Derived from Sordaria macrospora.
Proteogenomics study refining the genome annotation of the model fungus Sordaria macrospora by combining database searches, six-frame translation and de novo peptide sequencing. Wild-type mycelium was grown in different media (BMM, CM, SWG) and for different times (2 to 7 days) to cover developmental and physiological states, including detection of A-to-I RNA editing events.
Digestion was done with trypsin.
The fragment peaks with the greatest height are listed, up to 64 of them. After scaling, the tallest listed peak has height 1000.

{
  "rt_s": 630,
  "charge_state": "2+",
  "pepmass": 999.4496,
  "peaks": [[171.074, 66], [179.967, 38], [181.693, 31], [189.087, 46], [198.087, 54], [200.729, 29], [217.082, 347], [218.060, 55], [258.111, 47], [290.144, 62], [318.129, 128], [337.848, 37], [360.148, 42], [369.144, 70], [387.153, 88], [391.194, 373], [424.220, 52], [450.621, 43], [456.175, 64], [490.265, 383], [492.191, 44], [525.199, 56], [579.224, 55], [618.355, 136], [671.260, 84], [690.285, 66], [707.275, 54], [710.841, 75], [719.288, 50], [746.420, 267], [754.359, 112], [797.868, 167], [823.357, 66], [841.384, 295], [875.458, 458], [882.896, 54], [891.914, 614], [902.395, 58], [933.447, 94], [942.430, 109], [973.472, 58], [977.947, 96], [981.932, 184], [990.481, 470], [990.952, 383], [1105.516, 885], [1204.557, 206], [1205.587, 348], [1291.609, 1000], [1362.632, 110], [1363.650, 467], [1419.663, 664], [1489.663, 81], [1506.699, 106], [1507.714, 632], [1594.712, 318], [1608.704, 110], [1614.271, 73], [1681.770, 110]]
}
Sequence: TDTSSSGASVDDEQKVTRD (99%)
Bond coverage: 15 of 18 | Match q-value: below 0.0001 | Protein: Hyaluronan/mRNA-binding protein domain-containing protein (SMACR_05573, A0A8S8ZAA4) | Residues: 119-137 | Species: Sordaria macrospora
Fragment assignments: a2+ at 189.09 | b2+ at 217.08 | y2+ at 290.14 | b3+ at 318.13 | b4-H2O+ at 387.15 | y3+ at 391.19 | y4+ at 490.27 | b5+ at 492.19 | b6+ at 579.22 | y5+ at 618.36 | b8+ at 707.28 | y6+ at 746.42 | y7+ at 875.46 | y17-NH3++ at 882.90 | y8-NH3+ at 973.47 | y8+ at 990.48 | y9+ at 1105.52 | y10+ at 1204.56 | y11+ at 1291.61 | y12+ at 1362.63 | y13+ at 1419.66 | y14-NH3+ at 1489.66 | y14+ at 1506.70